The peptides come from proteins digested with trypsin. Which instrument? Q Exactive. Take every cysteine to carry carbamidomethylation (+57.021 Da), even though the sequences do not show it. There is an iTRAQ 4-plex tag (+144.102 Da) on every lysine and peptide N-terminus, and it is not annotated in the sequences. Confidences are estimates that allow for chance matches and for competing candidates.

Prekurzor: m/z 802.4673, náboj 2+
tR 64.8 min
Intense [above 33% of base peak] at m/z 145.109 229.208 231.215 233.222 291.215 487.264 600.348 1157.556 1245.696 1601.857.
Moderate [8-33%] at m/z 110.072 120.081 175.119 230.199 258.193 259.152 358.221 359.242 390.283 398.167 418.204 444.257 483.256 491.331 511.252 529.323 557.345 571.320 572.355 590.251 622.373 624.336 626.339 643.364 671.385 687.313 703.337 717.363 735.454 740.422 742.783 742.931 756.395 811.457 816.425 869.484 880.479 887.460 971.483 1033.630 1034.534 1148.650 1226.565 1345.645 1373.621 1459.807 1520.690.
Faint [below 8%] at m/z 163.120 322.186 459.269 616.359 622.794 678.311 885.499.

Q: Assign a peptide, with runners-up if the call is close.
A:
1. ITPDGQIIMTVK (99%)

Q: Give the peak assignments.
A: whole tag 145.109; a1 230.199; b1 258.193; y1 291.215; b2 359.242; y2 390.283; int PDGQ 398.167; y3 491.331; int PDGQI 511.252; b4 571.320; y4 622.373; int PDGQII 624.336; y5 735.454; b6 756.395; b7 869.484; y8 1033.630; y9 1148.650; y10 1245.696

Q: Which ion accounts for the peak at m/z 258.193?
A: The ion b1 accounts for m/z 258.193: the first residue (I), charge 1+.